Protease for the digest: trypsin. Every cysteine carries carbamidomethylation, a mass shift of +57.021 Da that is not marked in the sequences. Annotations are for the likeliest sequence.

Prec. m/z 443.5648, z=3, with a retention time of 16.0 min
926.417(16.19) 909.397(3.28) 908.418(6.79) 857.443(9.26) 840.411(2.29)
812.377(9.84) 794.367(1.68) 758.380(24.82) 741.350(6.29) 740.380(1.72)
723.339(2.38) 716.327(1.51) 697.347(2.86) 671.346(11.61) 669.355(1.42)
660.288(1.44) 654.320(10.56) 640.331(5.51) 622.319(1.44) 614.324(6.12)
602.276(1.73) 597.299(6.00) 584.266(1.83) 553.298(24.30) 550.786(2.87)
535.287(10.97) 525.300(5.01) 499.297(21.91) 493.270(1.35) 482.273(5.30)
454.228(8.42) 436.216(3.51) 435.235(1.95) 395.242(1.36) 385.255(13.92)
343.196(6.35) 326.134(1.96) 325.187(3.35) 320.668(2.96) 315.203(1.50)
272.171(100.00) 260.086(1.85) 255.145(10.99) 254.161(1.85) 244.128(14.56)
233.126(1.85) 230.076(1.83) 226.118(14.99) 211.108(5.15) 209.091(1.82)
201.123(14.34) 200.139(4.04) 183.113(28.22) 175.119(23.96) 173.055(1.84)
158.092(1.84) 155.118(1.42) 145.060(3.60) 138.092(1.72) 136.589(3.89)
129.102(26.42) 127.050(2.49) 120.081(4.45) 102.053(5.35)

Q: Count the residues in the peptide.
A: Peptide length = 12 residues.

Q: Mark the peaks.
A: 102.053 (a1) | 127.050 (internal SG-18) | 136.589 (y2^2) | 145.060 (internal SG) | 158.092 (y1-17) | 173.055 (internal GD) | 175.119 (y1) | 201.123 (a2) | 211.108 (b2-18) | 230.076 (internal DN) | 244.128 (internal DK) | 254.161 (y2-18) | 255.145 (y2-17) | 260.086 (internal SGD) | 272.171 (y2) | 315.203 (internal KVS) | 320.668 (b6-18^2) | 325.187 (internal NIP) | 326.134 (b3-18) | 343.196 (internal VDK) | 385.255 (y3) | 454.228 (b4-18) | 482.273 (y4-17) | 493.270 (y9^2) | 499.297 (y4) | 550.786 (y10^2) | 553.298 (b5-18) | 597.299 (y5-17) | 614.324 (y5) | 640.331 (b6-18) | 654.320 (y6-17) | 671.346 (y6) | 697.347 (b7-18) | 741.350 (y7-17) | 758.380 (y7) | 812.377 (b8-18) | 857.443 (y8) | 926.417 (b9-18)

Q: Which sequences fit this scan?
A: EVDKVSGDNIPR
P(correct): 0.99

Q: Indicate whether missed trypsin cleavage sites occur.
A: After K4; 1 in total.

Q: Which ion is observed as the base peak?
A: That's y2 at m/z 272.171, in other words the last 2 residues (PR), charge 1+.

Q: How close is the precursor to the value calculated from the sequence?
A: The calculated m/z comes out at 443.5650, for an error of -0.5 ppm.

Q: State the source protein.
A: PITH domain-containing protein (SMACR_05952, A0A8S8ZSY9), residues 146 to 157.